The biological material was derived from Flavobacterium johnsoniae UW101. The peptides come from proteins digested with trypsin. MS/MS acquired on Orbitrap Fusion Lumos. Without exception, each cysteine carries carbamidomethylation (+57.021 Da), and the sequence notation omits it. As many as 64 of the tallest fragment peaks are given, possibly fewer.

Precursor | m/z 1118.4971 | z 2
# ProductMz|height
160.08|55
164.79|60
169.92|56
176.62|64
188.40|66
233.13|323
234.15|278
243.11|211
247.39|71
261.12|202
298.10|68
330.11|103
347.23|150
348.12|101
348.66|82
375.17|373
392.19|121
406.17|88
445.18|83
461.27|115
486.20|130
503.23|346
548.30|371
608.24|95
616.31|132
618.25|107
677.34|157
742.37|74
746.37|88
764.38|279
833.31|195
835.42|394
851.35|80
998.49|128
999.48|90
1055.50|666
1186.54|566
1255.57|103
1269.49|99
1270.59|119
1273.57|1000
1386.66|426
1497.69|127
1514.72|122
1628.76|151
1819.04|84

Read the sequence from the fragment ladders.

Converting the precursor at m/z 1118.4971 (2+) to neutral mass gives 2234.980 Da.

Start at 19.018 (water plus a proton) and follow the y series from the C-terminus:
y2 234.15: +215.13 = maybe K + S; order not shown
y3 347.23: +113.08 = L/I
y4 461.27: +114.04 = N
y5 548.30: +87.03 = S
y6 677.34: +129.04 = E
y7 764.38: +87.04 = S
y8 835.42: +71.04 = A
y9 998.49: +163.07 = Y
y10 1055.50: +57.01 = G
y11 1186.54: +131.04 = M
y12 1273.57: +87.03 = S
y13 1386.66: +113.09 = L/I
y14 1514.72: +128.06 = Q
y15 1628.76: +114.04 = N
MH+ minus the last y ion: 607.23 = an unresolved gap

From a start of one proton (1.007), the b ions read from the N-terminal end:
b(n) 348.12: +347.11 = an unresolved gap
b(n) 445.18: +97.06 = P
b(n) 608.24: +163.06 = Y

Partial sequence: <gap 347.11>PYNQLSMGYASESNL<gap 215.13>. Any L could be I.

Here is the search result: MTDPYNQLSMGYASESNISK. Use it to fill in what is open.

MTD accounts for the 347.11 gap (calc. 347.115).
SK accounts for the 215.13 gap (calc. 215.127).
Its calculated mass is 2234.982 Da, and the precursor gives 2234.980.

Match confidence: secure
Labelled peaks: y2 (234.15), y3 (347.23), y4 (461.27), y5 (548.30), y6 (677.34), y7 (764.38), y8 (835.42), y9 (998.49), y10 (1055.50), y11 (1186.54), y12 (1273.57), y13 (1386.66), y14 (1514.72), y15 (1628.76), b3 (348.12), b4 (445.18), b5 (608.24), y7-H2O (746.37), y12-H2O (1255.57), y14-NH3 (1497.69), b3-H2O (330.11), b7-NH3 (833.31), int(PY-CO) (233.13), int(NQ) (243.11), int(PY) (261.12), int(PYN) (375.17), int(YNQ) (406.17), int(PYNQ) (503.23), int(PYNQL) (616.31)